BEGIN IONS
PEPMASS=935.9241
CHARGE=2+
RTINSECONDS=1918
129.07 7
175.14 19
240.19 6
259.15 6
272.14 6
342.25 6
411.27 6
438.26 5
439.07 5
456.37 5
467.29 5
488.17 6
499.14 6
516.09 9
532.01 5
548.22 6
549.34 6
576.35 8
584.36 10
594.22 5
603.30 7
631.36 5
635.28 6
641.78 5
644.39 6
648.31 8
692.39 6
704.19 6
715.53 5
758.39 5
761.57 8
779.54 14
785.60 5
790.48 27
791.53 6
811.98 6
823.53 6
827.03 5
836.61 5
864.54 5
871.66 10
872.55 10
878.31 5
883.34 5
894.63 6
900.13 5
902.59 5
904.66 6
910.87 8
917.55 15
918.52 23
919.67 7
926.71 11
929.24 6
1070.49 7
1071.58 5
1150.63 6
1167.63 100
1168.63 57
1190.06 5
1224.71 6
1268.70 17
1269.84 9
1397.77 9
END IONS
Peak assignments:
mz,ion
175.14,y1
548.22,y6
692.39,y8
779.54,y9
926.71,y10
1070.49,y12
1167.63,y13
584.36,y13^2+
1268.70,y14
1397.77,y15
603.30,b6
761.57,y9-H2O
1150.63,y13-NH3
240.19,b3-H2O
456.37,b5-H2O
917.55,a10
1071.58,y12 M+1
1168.63,y13 M+1
1269.84,y14 M+1
Possible sequences: {"LGSSEETPGSFSGSAASGSR": 0.99}
Mods: none
Formula: C75H119N23O33
Monoisotopic mass: 1869.8341 Da
Precursor mass error: -0.2 ppm
Explained intensity: 51%
Backbone bonds with an ion: 9 of 19
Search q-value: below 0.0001
From protein: PIK3R4 kinase-related protein (Incomplete catalytic triad) (TGME49_310190, S8GCT6)
Position in protein: 2658-2677
Species: Toxoplasma gondii

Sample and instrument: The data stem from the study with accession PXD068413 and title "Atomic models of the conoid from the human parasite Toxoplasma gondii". organism=Toxoplasma gondii. Enzyme used for proteolysis: trypsin. The instrument was Orbitrap Eclipse. MS2 resolution: low (0.5 m/z tolerance).